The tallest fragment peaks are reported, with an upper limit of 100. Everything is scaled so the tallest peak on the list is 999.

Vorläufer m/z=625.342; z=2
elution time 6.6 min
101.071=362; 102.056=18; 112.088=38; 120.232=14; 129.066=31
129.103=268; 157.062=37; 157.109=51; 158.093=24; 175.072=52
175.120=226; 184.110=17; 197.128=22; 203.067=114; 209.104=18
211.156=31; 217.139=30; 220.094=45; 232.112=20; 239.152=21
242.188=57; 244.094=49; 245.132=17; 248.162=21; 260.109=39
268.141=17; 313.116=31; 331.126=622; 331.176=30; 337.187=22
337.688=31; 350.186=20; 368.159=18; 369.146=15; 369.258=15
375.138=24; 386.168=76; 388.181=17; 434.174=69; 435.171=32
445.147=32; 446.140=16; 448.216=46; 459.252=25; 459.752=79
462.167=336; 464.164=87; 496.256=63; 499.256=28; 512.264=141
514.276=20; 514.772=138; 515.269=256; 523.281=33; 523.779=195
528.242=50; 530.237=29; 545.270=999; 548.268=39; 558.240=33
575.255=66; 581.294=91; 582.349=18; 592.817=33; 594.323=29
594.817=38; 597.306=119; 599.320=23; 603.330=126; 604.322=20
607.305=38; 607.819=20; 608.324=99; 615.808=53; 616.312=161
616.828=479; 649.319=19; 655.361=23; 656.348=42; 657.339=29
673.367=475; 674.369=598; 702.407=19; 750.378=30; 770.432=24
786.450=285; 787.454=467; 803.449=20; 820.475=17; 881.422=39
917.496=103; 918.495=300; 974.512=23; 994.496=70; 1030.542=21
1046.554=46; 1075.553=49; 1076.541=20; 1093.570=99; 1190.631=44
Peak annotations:
mz,ion
112.088,imm R-NH3
157.109,y1-H2O
158.093,y1-NH3
175.120,y1
239.152,b2-NH3
369.258,b3
459.252,b8^2+
548.268,y5
616.828,parent-NH3^2+
649.319,y6
702.407,b6
750.378,y7
803.449,b7
881.422,y8
917.496,b8
974.512,b9
994.496,y9
1075.553,b10
1076.541,y10-NH3
1093.570,y10
What it could be: {"RVIMTTTNGTR": 0.90}
Mods: none | Backbone bonds with an ion: 10 of 10 | Protein: Probable 2-phosphosulfolactate phosphatase (comB, A0A8S0Y060) | Species: Acididesulfobacillus acetoxydans | Neutral mass: 1248.669 Da | Order not shown by the fragments: none
Apparently also in the isolation window: SDQMIKPGSER (2+, m/z 624.31): b2 203.067, b3 331.126, y4 448.216, b4 462.167, y5 545.270, b5 575.255, y6 673.367, y7 786.450

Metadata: Species sampled: Acididesulfobacillus acetoxydans. Enzyme: trypsin. For these measurements the instrument was Orbitrap Exploris 480 and fragmentation was done by HCD.